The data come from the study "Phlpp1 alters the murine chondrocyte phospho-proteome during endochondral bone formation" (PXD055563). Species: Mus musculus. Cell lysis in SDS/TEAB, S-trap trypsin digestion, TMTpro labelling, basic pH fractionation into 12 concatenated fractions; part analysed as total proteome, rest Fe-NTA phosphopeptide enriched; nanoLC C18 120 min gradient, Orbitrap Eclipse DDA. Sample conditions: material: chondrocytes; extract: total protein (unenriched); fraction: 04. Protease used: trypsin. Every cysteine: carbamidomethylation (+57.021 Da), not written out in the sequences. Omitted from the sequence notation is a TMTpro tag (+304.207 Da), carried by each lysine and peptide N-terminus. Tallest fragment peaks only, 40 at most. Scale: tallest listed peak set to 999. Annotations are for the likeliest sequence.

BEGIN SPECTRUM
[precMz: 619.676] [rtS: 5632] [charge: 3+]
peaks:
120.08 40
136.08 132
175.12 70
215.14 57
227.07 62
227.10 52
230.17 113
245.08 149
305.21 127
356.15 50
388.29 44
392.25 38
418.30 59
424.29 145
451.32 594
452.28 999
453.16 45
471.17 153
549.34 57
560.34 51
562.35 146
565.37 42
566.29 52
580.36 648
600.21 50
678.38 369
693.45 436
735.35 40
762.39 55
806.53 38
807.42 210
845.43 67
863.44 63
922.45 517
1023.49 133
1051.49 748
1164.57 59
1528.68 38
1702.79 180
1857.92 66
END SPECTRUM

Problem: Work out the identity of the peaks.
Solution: 451.32 = y1; 580.36 = y2; 693.45 = y3; 806.53 = y4; 452.28 = b1; 549.34 = b2; 678.38 = b3; 807.42 = b4; 922.45 = b5; 1051.49 = b6; 1164.57 = b7; 562.35 = y2-H2O; 424.29 = a1; 1023.49 = a6; 227.07 = int. ED-H2O; 227.10 = int. PE; 245.08 = int. ED; 356.15 = int. PEE; 471.17 = int. PEED; 600.21 = int. PEEDE; 120.08 = imm(F); 305.21 = whole tag

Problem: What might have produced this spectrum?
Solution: FPEEDEILEK - 0.99

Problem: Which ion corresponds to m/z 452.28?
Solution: m/z 452.28 is assigned as b1, that is, the first residue (F), charge 1+.

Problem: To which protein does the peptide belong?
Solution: Eukaryotic translation initiation factor 2 subunit 2 (Eif2s2, Q99L45), residues 133 to 142.

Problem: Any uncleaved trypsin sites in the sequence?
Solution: No missed sites.

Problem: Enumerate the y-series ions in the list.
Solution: y1, y2, y3 and y4.